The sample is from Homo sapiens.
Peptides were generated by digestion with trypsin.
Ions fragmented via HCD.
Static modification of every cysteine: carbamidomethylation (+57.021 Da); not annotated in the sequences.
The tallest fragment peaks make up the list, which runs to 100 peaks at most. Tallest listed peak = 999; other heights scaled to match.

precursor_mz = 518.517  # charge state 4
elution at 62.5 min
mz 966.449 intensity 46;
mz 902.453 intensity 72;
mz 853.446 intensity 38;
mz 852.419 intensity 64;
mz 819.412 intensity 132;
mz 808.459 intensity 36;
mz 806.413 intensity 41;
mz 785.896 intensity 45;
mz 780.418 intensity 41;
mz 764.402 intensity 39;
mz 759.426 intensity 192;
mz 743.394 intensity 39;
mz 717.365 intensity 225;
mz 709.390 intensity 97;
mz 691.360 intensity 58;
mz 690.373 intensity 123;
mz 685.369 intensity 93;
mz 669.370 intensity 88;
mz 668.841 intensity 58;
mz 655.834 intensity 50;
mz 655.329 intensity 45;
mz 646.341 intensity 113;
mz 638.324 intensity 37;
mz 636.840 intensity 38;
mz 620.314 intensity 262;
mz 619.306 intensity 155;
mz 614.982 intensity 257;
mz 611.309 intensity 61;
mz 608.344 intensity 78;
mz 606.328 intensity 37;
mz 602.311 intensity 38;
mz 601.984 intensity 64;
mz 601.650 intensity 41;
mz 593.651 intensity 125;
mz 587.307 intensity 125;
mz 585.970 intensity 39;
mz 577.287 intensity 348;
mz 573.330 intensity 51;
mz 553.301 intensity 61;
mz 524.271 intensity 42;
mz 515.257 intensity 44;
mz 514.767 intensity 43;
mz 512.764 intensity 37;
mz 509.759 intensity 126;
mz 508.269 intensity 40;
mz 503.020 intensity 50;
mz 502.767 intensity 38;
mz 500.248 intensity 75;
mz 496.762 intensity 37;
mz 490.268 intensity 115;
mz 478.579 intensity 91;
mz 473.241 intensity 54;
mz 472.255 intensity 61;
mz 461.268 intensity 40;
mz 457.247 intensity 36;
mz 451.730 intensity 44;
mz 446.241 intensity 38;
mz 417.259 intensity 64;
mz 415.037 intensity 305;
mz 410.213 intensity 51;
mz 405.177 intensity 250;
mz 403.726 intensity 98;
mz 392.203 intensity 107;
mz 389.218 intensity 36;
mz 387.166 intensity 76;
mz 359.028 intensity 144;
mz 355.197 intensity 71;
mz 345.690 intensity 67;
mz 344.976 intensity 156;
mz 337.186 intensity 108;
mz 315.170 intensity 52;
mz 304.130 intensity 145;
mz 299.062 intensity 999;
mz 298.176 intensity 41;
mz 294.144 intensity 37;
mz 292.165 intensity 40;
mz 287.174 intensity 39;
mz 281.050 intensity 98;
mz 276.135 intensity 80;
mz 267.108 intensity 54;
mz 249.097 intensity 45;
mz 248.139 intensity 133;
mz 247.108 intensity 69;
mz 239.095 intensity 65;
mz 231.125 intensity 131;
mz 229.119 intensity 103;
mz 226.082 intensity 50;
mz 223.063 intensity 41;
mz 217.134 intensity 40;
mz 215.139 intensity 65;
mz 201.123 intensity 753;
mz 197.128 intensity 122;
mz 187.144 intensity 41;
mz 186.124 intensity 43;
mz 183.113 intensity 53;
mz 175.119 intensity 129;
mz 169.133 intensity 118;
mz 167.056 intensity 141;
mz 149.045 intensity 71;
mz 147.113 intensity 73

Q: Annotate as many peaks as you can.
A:
- y1, 175.119
- a2, 201.123
- b2, 229.119
- y5^2, 345.690
- int PVSA, 355.197
- y6^2, 410.213
- y3, 417.259
- y12^3, 478.579
- b10^2, 496.762
- y13^3, 524.271
- b11^2, 553.301
- y4, 577.287
- y15^3, 585.970
- y10-CH4SO^2, 587.307
- y16^3, 614.982
- y10^2, 619.306
- b6-H2O, 620.314
- y11-CH4SO^2, 636.840
- b6, 638.324
- y11^2, 668.841
- y12-CH4SO^2, 685.369
- y5, 690.373
- y12^2, 717.365
- y13^2, 785.896
- y6, 819.412
- y7-CH4SO, 902.453
- y7, 966.449

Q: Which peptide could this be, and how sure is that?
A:
1. DLSGKHPVSALM(ox)EICNKR (confidence 0.99)

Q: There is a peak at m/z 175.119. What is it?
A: The ion y1 accounts for m/z 175.119: the last residue (R), charge 1+.